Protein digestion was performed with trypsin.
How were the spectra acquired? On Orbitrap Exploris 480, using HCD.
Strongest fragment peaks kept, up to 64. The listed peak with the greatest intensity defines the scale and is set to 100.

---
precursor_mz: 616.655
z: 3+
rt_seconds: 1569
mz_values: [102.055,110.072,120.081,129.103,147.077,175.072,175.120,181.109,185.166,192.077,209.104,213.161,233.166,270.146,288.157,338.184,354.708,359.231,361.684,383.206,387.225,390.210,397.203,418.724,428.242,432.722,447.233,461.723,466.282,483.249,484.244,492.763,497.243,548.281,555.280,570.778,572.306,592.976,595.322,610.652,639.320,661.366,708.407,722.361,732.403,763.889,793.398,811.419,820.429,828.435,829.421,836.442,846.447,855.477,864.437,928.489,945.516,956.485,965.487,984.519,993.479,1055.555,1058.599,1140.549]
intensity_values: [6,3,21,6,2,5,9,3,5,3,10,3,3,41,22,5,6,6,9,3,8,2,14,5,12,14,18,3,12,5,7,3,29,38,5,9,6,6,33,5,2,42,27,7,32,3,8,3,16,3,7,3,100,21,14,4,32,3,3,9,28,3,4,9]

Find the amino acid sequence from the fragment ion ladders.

Neutral mass 1846.943 Da (precursor m/z 616.655, 3+).

y series | from C-terminus | start H2O + H+ (19.018):
y1 175.120: +156.102 = R
y2 338.184: +163.064 = Y
y3 466.282: +128.098 = K
y4 595.322: +129.040 = E
y5 708.407: +113.085 = L/I
y6 855.477: +147.070 = F
y7 984.519: +129.042 = E
y8 1055.555: +71.036 = A
From the final y ion to the whole peptide (MH+): 792.40 = a stretch that the mass alone does not identify

For the b series, read from the N-terminus and start from a proton (1.007):
b2 209.104: +208.097 = a mass that would fit A + H
b? 722.361: +513.257 = a stretch that the mass alone does not identify
b? 793.398: +71.037 = A
b? 864.437: +71.039 = A
b? 993.479: +129.042 = E
b? 1140.549: +147.070 = F

That gives {208.097}{513.257}AAEFLEKYR; these steps do not settle the rest. L stands for leucine or isoleucine, which have the same mass.

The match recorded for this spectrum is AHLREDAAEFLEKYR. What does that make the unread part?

208.097 = AH (calculated 208.096)
513.257 = LRED (calculated 513.255)
The whole peptide comes to 1846.933 Da, against 1846.943 measured.

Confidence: secure, 99%
Annotation: E immonium (102.055) | H immonium (110.072) | F immonium (120.081) | y1 (175.120) | a2 (181.109) | b2 (209.104) | y2 (338.184) | y5 2+ (354.708) | b6 2+ (361.684) | b7 2+ (397.203) | y6 2+ (428.242) | b8 2+ (432.722) | y3 (466.282) | y7 2+ (492.763) | b9 2+ (497.243) | b10 2+ (570.778) | y14 3+ (592.976) | y4 (595.322) | prec-H2O 3+ (610.652) | y5 (708.407) | b6 (722.361) | y12 2+ (763.889) | b7 (793.398) | y13-H2O 2+ (811.419) | y13 2+ (820.429) | a8 (836.442) | y6 (855.477) | b8 (864.437) | a9 (965.487) | y7 (984.519) | b9 (993.479) | y8 (1055.555) | b10 (1140.549)
Probable second peptide in the scan: SSLVNALTGTNR (2+), giving b2 (175.072) | b3 (288.157) | b4 (387.225) | y3 (390.210) | y4 (447.233) | y5 (548.281) | b6 (572.306) | y6 (661.366) | y7 (732.403) | y8 (846.447) | y9 (945.516) | y10 (1058.599)